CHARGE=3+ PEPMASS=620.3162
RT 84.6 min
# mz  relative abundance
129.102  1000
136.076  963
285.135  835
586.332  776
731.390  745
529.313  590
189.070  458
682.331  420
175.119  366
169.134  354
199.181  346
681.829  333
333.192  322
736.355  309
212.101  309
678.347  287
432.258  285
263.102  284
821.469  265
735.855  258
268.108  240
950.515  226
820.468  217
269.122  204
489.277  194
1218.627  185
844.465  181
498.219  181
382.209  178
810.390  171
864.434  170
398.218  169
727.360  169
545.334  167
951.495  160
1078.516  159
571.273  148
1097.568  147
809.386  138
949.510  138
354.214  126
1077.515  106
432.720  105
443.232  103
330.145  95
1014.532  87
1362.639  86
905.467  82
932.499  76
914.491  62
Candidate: GMAPNGLPNYIMAPVWK
Confidence: 90%
Mods: none
Elemental formula: C86H131N21O21S2
Precursor error: -0.1 ppm
Matched intensity: 37%
Bond coverage: 7 of 16
Fragment annotation:
129.102: y1-H2O
136.076: imm(Y)
189.070: b2
269.122: int(PNG)
333.192: y2
382.209: int(PNGL)
432.258: y3
529.313: y4
731.390: y6
844.465: y7
1218.627: y10
Probably co-isolated: FHLDLTHPVEDGIFDSGNFEQFLREK (5+, m/z 618.90): b2 285.135, b3 398.218, y6 820.468, b7 864.434, y7 949.510

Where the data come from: The material is from Mus musculus. Nuclear extracts from 50 million cells, sonication and Benzonase digestion, overnight GFP-trap magnetic agarose immunoprecipitation, five washes. Sample details: material: nuclear extract; extract: GFP-trap immunoprecipitate. Proteolysis was carried out with trypsin. The fragmentation method was HCD, and the measurements were made on Q Exactive HF-X.